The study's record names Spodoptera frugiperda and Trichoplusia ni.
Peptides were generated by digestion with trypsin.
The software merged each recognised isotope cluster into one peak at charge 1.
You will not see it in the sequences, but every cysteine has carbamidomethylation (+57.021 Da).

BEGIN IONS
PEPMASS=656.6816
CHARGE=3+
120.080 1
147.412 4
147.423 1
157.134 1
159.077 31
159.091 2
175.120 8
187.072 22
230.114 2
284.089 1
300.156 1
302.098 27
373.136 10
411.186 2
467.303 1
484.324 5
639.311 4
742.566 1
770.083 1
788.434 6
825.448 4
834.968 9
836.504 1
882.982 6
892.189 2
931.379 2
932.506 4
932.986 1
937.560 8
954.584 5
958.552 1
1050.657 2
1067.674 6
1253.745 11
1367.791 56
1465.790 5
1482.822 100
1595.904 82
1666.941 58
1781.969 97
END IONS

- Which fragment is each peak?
  159.077 a2
159.091 Imm-W
175.120 y1
187.072 b2
284.089 b3-H2O
300.156 int DAL
302.098 b3
373.136 b4
467.303 y4-NH3
484.324 y4
836.504 y7-NH3
882.982 y15-NH3++
937.560 y8-NH3
954.584 y8
1067.674 y9
1253.745 y10
1367.791 y11
1465.790 y12-NH3
1482.822 y12
1595.904 y13
1666.941 y14
1781.969 y15

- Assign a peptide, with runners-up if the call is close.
  DADALDNWITNRVPLVR
How sure: high, 99%
Competing matches: nothing close